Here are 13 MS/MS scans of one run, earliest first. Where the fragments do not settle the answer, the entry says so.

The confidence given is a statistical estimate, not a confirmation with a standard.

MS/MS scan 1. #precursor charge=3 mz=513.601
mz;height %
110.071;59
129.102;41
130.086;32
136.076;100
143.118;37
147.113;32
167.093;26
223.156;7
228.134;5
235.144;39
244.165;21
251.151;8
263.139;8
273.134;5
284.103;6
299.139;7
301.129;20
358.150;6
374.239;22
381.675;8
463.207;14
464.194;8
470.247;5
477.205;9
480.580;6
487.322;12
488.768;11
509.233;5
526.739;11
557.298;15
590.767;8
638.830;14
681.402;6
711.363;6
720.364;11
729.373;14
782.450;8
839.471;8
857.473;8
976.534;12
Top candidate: VYYHH[+57.0215]TGHIGGIK, possible, 50%; VYYHHTGH[+57.0215]IGGIK, unlikely, 20%; something unlisted, unlikely, 30%
Positional isomers that this scan does not fully resolve.
Fragment annotation, taking the likeliest candidate: 147.113 y1; 374.239 y4; 487.322 y5; 244.165 y5²⁺; 681.402 y7; 782.450 y8; 976.534 y9; 488.768 y9²⁺; 557.298 y10²⁺; 638.830 y11²⁺; 720.364 y12²⁺; 480.580 y12³⁺; 263.139 b2; 526.739 b8²⁺; 129.102 y1-H2O; 130.086 y1-NH3; 711.363 y12-H2O²⁺; 235.144 a2; 223.156 int(HI-CO); 228.134 int(IGG); 251.151 int(HI); 273.134 int(YH-CO); 301.129 int(YH); 464.194 int(YYH); 110.071 H immonium; 136.076 Y immonium

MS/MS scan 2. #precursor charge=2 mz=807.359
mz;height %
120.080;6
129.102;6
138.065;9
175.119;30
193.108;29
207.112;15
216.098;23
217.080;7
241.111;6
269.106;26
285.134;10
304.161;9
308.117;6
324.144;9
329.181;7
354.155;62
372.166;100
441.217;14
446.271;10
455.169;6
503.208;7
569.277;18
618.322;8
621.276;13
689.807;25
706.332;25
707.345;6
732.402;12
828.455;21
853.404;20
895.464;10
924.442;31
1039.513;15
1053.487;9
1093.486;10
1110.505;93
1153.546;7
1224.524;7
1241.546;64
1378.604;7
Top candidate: SFHMGEAFHQHER as its M+1 isotope, confident, 99%
Fragment annotation: 175.119 y1; 304.161 y2; 441.217 y3; 569.277 y4; 706.332 y5; 853.404 y6; 924.442 y7; 1053.487 y8; 1110.505 y9; 1241.546 y10; 621.276 y10²⁺; 1378.604 y11; 689.807 y11²⁺; 372.166 b3; 503.208 b4; 1093.486 y9-NH3; 1224.524 y10-NH3; 354.155 b3-H2O; 207.112 a2; 241.111 int(HM-CO); 269.106 int(HM); 285.134 int(FH); 455.169 int(HMGE); 120.080 F immonium

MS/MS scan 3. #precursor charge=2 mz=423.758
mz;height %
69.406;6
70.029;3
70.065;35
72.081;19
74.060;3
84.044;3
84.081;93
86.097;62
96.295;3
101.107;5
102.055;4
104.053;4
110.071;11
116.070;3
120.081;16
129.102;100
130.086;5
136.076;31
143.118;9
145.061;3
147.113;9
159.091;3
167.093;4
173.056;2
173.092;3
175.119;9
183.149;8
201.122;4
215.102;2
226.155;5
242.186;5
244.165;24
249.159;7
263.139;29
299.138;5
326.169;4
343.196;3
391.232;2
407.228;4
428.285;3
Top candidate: unknown

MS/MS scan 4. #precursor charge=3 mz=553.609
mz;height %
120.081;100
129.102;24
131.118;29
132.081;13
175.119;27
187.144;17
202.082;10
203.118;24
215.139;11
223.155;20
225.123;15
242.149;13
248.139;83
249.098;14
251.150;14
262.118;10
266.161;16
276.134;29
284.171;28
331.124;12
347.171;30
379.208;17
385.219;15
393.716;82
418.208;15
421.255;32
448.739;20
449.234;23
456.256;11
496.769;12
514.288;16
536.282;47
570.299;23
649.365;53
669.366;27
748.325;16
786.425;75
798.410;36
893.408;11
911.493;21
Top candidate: [+57.0215]-AFAASNELEVNATHK, likely, 75%; something unlisted, unlikely, 25%
Fragment annotation: 284.171 y2; 385.219 y3; 456.256 y4; 570.299 y5; 669.366 y6; 798.410 y7; 911.493 y8; 276.134 b2; 347.171 b3; 418.208 b4; 748.325 b7; 129.102 y1-H2O; 266.161 y2-H2O; 248.139 a2; 331.124 int(SNE); 120.081 F immonium

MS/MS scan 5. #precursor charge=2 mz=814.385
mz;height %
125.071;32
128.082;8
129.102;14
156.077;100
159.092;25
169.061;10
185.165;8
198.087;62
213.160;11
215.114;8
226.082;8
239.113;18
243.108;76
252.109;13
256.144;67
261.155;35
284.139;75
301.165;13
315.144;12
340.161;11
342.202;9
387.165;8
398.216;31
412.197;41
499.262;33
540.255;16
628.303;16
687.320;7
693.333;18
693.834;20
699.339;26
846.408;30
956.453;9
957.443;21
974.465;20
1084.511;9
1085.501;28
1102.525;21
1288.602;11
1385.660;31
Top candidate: [+57.0215]-ANPWQQFAETHNK, likely, 65%; something unlisted, unlikely, 35%
Fragment annotation: 261.155 y2; 398.216 y3; 499.262 y4; 628.303 y5; 699.339 y6; 846.408 y7; 974.465 y8; 1102.525 y9; 1288.602 y10; 1385.660 y11; 693.333 y11²⁺; 243.108 b2; 340.161 b3; 129.102 y1-H2O; 956.453 y8-H2O; 957.443 y8-NH3; 1084.511 y9-H2O; 1085.501 y9-NH3; 226.082 b2-NH3; 215.114 a2; 239.113 int(TH); 252.109 int(HN); 256.144 int(PW-CO); 284.139 int(PW); 315.144 int(WQ); 412.197 int(PWQ); 540.255 int(PWQQ); 687.320 int(PWQQF); 159.092 W immonium; 693.834 y11²⁺ iso1

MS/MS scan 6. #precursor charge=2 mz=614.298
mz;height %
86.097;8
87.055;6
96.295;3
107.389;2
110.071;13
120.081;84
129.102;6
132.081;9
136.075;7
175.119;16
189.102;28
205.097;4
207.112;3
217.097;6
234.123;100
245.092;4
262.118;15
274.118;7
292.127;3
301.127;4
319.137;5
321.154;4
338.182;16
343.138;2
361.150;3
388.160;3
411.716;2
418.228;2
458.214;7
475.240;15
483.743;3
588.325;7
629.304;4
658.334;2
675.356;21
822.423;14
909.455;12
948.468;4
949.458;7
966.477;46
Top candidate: [+57.0215]-GFGSFSLHYR, possible, 60%; something unlisted, possible, 40%
Fragment annotation: 175.119 y1; 338.182 y2; 475.240 y3; 588.325 y4; 675.356 y5; 822.423 y6; 411.716 y6²⁺; 909.455 y7; 966.477 y8; 483.743 y8²⁺; 262.118 b2; 319.137 b3; 321.154 y2-NH3; 458.214 y3-NH3; 658.334 y5-NH3; 948.468 y8-H2O; 949.458 y8-NH3; 301.127 b3-H2O; 388.160 b4-H2O; 87.055 a1; 234.123 a2; 205.097 int(FG); 274.118 int(FGS-H2O); 292.127 int(FGS); 86.097 L/I immonium; 110.071 H immonium; 120.081 F immonium; 136.075 Y immonium

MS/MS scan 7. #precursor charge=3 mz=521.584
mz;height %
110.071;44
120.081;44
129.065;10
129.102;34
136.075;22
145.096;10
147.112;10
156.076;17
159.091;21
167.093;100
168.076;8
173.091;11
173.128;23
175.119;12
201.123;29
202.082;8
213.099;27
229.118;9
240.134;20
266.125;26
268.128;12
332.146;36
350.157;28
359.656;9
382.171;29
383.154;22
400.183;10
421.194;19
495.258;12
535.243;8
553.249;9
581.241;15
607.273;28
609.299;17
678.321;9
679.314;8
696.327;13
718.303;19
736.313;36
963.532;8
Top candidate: QGVDLNSIEWAHH[+57.0215], possible, 40%; QGVDLNSIEWAH[+57.0215]H, unlikely, 35%; something unlisted, unlikely, 25%
Positional isomers that this scan does not fully resolve.
Fragment annotation, taking the likeliest candidate: 213.099 y1; 350.157 y2; 421.194 y3; 607.273 y4; 736.313 y5; 400.183 b4; 332.146 y2-H2O; 718.303 y5-H2O; 359.656 y5-H2O²⁺; 168.076 b2-H2O; 268.128 b3-NH3; 382.171 b4-H2O; 383.154 b4-NH3; 495.258 b5-H2O; 609.299 b6-H2O; 696.327 b7-H2O; 173.128 int(SI-CO); 201.123 int(SI); 202.082 int(NS); 229.118 int(DL); 110.071 H immonium; 159.091 W immonium

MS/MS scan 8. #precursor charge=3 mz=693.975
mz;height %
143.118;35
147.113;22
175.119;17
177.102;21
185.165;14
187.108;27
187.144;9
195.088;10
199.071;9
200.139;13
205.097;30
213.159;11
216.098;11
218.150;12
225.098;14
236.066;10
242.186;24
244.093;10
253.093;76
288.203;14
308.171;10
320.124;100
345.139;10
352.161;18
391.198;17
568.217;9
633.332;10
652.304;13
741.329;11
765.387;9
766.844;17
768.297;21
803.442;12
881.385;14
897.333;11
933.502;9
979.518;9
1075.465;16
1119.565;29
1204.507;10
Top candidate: FGDVGADTLGHIAEAC[+305.0682]AK, unlikely, 35%; something unlisted, likely, 65%
Fragment annotation: 147.113 y1; 218.150 y2; 1204.507 y9; 205.097 b2; 320.124 b3; 200.139 y2-H2O; 177.102 a2; 244.093 int(GAD); 308.171 int(LGH); 345.139 int(GADT)

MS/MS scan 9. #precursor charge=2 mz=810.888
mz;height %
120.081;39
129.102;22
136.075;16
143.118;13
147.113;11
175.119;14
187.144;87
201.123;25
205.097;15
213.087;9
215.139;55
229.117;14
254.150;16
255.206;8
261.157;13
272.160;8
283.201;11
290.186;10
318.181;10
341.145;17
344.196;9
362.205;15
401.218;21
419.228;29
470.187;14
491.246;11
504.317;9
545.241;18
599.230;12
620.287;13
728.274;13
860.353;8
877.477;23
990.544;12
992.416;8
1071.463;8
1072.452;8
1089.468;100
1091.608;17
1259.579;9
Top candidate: TLFGIPDQEEETNK, confident, 99%
Fragment annotation: 147.113 y1; 261.157 y2; 491.246 y4; 620.287 y5; 992.416 y8; 1089.468 y9; 545.241 y9²⁺; 215.139 b2; 362.205 b3; 419.228 b4; 1259.579 b11; 129.102 y1-H2O; 1071.463 y9-H2O; 344.196 b3-H2O; 401.218 b4-H2O; 187.144 a2; 205.097 int(FG); 213.087 int(PD); 318.181 int(LFG); 341.145 int(PDQ); 470.187 int(PDQE); 599.230 int(PDQEE); 728.274 int(PDQEEE); 120.081 F immonium

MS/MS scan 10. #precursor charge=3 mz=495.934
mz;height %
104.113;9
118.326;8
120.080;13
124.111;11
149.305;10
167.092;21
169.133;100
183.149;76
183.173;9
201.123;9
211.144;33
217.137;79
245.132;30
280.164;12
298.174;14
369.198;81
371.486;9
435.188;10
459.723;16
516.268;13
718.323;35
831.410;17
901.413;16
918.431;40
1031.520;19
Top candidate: LMLPISLSFDH[+57.0215]R, likely, 75%; something unlisted, unlikely, 25%
Fragment annotation: 369.198 y2; 718.323 y5; 831.410 y6; 918.431 y7; 459.723 y7²⁺; 1031.520 y8; 516.268 y8²⁺; 245.132 b2; 901.413 y7-NH3; 217.137 a2; 183.149 int(LP-CO); 201.123 int(IS); 211.144 int(LP); 280.164 int(PIS-H2O); 298.174 int(PIS); 120.080 F immonium

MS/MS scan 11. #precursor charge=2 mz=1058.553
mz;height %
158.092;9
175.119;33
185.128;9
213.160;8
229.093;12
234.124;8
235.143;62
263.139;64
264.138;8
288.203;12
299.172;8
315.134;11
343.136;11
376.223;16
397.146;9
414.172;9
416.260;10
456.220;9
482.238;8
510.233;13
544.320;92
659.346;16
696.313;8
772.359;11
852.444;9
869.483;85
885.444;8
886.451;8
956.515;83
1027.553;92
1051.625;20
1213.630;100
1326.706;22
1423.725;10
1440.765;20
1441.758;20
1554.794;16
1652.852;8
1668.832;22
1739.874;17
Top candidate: YVIANNNLWASPLDQQLR as its M+1 isotope, confident, 99%
Fragment annotation: 175.119 y1; 288.203 y2; 416.260 y3; 544.320 y4; 659.346 y5; 869.483 y7; 956.515 y8; 1027.553 y9; 1213.630 y10; 1326.706 y11; 1440.765 y12; 1554.794 y13; 1668.832 y14; 1739.874 y15; 263.139 b2; 376.223 b3; 158.092 y1-NH3; 1423.725 y12-NH3; 772.359 b7-NH3; 885.444 b8-NH3; 235.143 a2; 185.128 int(IA); 213.160 int(VI); 229.093 int(NN); 299.172 int(IAN); 343.136 int(NNN); 414.172 int(ANNN); 456.220 int(NNNL); 886.451 b8-NH3 iso1; 1441.758 y12 iso1

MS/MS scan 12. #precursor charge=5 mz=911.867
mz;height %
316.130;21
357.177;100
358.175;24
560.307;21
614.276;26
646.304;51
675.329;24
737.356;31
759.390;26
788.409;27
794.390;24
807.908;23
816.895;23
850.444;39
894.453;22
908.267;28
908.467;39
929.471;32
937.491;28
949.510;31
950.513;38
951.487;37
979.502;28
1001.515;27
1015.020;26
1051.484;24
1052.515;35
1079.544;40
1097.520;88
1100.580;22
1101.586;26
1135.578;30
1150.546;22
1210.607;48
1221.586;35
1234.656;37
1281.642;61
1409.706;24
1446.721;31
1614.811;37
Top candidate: EWIEHVQEVAPKPLFIVAEYWSHEVDKLQTYIDQVEGK as its M+2 isotope, probable, 90%
Fragment annotation: 560.307 y5; 675.329 y6; 788.409 y7; 951.487 y8; 1052.515 y9; 316.130 b2; 794.390 b6; 1051.484 b8; 1150.546 b9; 1221.586 b10; 1446.721 b12; 1079.544 y18-NH3²⁺; 950.513 b16-NH3²⁺; 357.177 int(VQE)

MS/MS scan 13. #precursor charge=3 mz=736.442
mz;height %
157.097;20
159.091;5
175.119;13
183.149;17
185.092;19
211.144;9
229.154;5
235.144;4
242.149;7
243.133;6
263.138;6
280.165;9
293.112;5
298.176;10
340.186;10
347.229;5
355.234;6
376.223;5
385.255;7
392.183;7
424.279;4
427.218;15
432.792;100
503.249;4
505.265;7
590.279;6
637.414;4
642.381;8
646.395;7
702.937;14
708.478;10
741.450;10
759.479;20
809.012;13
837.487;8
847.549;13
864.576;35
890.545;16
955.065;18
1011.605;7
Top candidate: SPIEYVLIQLADPLLRPIR as its M+1 isotope, confident, 99%
Fragment annotation: 175.119 y1; 385.255 y3; 864.576 y7; 432.792 y7²⁺; 646.395 y11²⁺; 702.937 y12²⁺; 759.479 y13²⁺; 809.012 y14²⁺; 890.545 y15²⁺; 955.065 y16²⁺; 1011.605 y17²⁺; 185.092 b2; 298.176 b3; 427.218 b4; 590.279 b5; 637.414 y5-NH3; 847.549 y7-NH3; 424.279 y7-NH3²⁺; 280.165 b3-H2O; 157.097 a2; 183.149 int(PI-CO); 211.144 int(PI); 235.144 int(YV-CO); 242.149 int(IQ); 243.133 int(IE); 263.138 int(YV); 293.112 int(EY); 340.186 int(PIE); 355.234 int(LIQ); 376.223 int(YVL); 392.183 int(EYV); 503.249 int(PIEY); 505.265 int(IEYV)

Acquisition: Sample from Escherichia coli. The peptides come from proteins digested with trypsin. Fragmentation: HCD; instrument: Q Exactive.